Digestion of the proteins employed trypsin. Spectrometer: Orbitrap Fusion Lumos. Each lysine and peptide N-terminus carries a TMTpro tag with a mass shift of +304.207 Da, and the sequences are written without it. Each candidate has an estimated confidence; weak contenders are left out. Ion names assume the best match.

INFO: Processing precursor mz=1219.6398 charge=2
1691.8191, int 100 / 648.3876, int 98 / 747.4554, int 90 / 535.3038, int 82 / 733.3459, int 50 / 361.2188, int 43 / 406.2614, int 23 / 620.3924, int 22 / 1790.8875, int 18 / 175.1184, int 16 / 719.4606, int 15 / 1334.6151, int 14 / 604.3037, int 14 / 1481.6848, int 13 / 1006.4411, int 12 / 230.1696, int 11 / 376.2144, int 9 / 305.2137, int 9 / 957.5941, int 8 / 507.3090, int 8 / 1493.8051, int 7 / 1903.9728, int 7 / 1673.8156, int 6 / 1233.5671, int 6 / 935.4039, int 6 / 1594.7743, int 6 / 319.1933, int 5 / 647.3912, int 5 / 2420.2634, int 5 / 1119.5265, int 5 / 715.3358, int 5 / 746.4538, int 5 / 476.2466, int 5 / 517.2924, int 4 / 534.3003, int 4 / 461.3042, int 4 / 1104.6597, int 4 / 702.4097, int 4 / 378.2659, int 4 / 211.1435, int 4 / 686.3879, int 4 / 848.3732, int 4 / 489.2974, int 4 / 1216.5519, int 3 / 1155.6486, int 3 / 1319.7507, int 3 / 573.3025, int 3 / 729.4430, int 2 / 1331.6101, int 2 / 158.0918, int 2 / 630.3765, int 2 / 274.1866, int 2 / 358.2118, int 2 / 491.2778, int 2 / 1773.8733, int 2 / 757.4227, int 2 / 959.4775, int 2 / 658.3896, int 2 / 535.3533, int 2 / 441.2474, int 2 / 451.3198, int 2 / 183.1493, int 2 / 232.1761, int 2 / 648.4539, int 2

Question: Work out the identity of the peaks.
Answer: {"175.12": "y(1)", "274.19": "y(2)", "361.22": "y(3)", "476.25": "y(4)", "604.30": "y(5)", "733.35": "y(6)", "848.37": "y(7)", "935.40": "y(8)", "1006.44": "y(9)", "1119.53": "y(10)", "1233.57": "y(11)", "1334.62": "y(12)", "1481.68": "y(13)", "1594.77": "y(14)", "1691.82": "y(15)", "1790.89": "y(16)", "1903.97": "y(17)", "406.26": "b(1)", "535.30": "b(2)", "648.39": "b(3)", "747.46": "b(4)", "957.59": "b(6)", "1104.66": "b(7)", "1319.75": "b(9)", "158.09": "y(1)-NH3", "715.34": "y(6)-H2O", "1216.55": "y(11)-NH3", "1673.82": "y(15)-H2O", "1773.87": "y(16)-NH3", "517.29": "b(2)-H2O", "630.38": "b(3)-H2O", "729.44": "b(4)-H2O", "378.27": "a(1)", "507.31": "a(2)", "620.39": "a(3)", "719.46": "a(4)", "183.15": "int. PL-CO", "211.14": "int. PL", "358.21": "int. PLF", "573.30": "int. PLFTN", "686.39": "int. PLFTNL", "305.21": "intact tag"}

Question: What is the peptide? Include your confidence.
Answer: TEIVPLFTNLASDEQDSVR
Conf.: 99%

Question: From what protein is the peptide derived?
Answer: Serine/threonine-protein phosphatase 2A 65 kDa regulatory subunit A beta isoform (Ppp2r1b, Q7TNP2), residues 215 to 233.

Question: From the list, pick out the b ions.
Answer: b1, b2, b3, b4, b6, b7 and b9.

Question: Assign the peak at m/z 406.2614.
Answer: The ion observed at m/z 406.2614 is b(1). It represents the first residue (T), charge 1+.